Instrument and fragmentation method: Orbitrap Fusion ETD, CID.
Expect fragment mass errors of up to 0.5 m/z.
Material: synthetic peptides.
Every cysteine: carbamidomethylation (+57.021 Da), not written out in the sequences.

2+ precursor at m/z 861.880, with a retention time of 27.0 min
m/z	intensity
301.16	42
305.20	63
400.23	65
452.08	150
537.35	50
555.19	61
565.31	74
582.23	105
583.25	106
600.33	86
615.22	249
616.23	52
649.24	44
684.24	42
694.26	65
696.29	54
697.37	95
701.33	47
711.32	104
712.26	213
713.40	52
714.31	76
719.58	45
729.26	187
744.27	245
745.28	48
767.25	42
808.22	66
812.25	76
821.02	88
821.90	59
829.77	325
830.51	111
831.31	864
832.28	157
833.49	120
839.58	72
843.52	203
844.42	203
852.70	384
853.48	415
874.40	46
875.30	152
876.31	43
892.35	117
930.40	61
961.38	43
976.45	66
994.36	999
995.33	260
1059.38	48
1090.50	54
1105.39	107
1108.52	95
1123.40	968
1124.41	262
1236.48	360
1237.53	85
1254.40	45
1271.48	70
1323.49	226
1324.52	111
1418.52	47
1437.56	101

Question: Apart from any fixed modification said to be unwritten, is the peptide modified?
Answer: Yes, the peptide is modified: oxidation on M12.

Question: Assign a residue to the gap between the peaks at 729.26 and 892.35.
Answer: The observed gap, 163.09, agrees with the residue mass of tyrosine (Y), 163.06.

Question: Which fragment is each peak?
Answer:
mz,ion
305.20,y3
452.08,y4
615.22,y5
744.27,y6
831.31,y7
994.36,y8
1123.40,y9
1236.48,y10
1323.49,y11
1437.56,y12
812.25,y14++
400.23,b4
600.33,b6
729.26,b7
892.35,b8
1108.52,b10
1271.48,b11
1418.52,b12
976.45,y8-H2O
1105.39,y9-H2O
582.23,b6-H2O
583.25,b6-NH3
711.32,b7-H2O
712.26,b7-NH3
874.40,b8-H2O
875.30,b8-NH3
961.38,b9-H2O
1090.50,b10-H2O
1254.40,b11-NH3
701.33,a7
852.70,precursor-H2O++
616.23,y5 13C
713.40,b7-NH3 13C
745.28,y6 13C
832.28,y7 13C
876.31,b8-NH3 13C
995.33,y8 13C
1124.41,y9 13C
1237.53,y10 13C
1324.52,y11 13C

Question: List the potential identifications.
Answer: VGENSLEYSEYM(ox)TGK (prob. 0.99)

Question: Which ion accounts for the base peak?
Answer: That peak, m/z 994.36, is y8: the last 8 residues (YSEYMTGK), charge 1+.